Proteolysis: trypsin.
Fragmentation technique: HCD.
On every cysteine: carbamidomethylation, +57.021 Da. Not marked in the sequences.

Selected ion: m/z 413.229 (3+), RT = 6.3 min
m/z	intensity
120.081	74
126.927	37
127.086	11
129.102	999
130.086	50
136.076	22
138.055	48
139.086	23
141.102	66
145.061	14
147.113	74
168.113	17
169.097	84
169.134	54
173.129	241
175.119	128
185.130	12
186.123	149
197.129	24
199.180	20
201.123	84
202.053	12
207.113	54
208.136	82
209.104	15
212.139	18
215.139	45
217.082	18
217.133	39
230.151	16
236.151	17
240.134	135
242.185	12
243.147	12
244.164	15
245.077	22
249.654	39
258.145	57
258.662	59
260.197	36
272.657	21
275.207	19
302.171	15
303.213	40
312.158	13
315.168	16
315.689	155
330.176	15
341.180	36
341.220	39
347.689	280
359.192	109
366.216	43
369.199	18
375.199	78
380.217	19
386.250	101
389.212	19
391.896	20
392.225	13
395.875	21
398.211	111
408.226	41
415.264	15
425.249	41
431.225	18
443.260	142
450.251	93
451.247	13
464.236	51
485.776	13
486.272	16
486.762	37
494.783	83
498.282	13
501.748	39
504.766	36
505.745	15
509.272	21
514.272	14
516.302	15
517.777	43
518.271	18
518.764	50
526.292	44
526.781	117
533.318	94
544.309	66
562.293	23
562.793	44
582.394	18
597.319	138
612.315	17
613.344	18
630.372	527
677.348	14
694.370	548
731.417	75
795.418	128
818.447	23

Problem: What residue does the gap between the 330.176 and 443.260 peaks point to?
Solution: A gap of 113.084 fits leucine or isoleucine (L/I), residue mass 113.084.

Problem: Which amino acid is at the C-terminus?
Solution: It is arginine (R).

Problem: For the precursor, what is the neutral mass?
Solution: The value is 1236.665 Da, the product of (m/z − 1.00728) and 3.

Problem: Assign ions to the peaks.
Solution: 175.119 [y1], 303.213 [y2], 450.251 [y3], 597.319 [y4], 694.370 [y5], 347.689 [y5++], 795.418 [y6], 398.211 [y6++], 526.781 [y9++], 186.123 [b2], 243.147 [b3], 330.176 [b4], 443.260 [b5], 544.309 [b6], 272.657 [b6++], 386.250 [y3-CH4SO], 533.318 [y4-CH4SO], 630.372 [y5-CH4SO], 677.348 [y5-NH3], 315.689 [y5-CH4SO++], 731.417 [y6-CH4SO], 366.216 [y6-CH4SO++], 494.783 [y9-CH4SO++], 517.777 [y9-H2O++], 518.271 [y9-NH3++], 168.113 [b2-H2O], 169.097 [b2-NH3], 425.249 [b5-H2O], 526.292 [b6-H2O], 415.264 [a5], 391.896 [parent-CH4SO+++], 240.134 [int GSI-H2O], 258.145 [int GSI], 302.171 [int SIT], 359.192 [int GSIT], 120.081 [immonium F]

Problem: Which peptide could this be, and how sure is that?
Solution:
1. GKGSITPFM[+15.9949]KR [0.99]

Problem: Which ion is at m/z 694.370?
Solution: The peak at m/z 694.370 is y5: the last 5 residues (PFMKR), charge 1+.

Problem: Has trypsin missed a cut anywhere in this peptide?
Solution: 2 missed, following K2 and K10.

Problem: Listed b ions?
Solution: b2, b3, b4, b5 and b6.

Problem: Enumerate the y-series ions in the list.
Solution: y1, y2, y3, y4, y5, y6 and y9.